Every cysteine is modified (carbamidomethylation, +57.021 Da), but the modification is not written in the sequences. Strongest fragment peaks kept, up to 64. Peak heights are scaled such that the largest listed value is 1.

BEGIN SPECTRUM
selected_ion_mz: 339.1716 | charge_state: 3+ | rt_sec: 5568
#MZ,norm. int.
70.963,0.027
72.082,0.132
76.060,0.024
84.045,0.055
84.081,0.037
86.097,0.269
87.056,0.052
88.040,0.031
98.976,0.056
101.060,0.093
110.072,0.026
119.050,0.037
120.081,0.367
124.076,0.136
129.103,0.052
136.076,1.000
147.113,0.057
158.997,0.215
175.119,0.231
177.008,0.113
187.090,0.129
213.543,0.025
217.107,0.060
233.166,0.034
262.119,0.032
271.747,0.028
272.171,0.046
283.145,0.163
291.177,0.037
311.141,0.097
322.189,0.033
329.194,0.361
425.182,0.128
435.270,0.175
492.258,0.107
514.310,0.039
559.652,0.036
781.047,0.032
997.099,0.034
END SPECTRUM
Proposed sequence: YFNVYGPR 99%
Mods: none; Precursor error: +0.6 ppm; Share of listed intensity explained: 59%; Bond coverage: 6 of 7; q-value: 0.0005; Measured neutral mass: 1014.493 Da; Residues the ladder does not order: Y1-F2
Peak labels:
72.08 immonium V
87.06 immonium N
120.08 immonium F
136.08 immonium Y
175.12 y1
262.12 internal-FN
272.17 y2
283.15 a2
311.14 b2
329.19 y3
425.18 b3
492.26 y4

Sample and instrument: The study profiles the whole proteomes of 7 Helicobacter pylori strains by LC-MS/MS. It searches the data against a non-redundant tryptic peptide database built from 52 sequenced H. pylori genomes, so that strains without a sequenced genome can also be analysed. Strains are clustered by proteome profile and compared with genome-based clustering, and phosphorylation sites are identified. The sample: organism: Helicobacter pylori. The protease here was trypsin.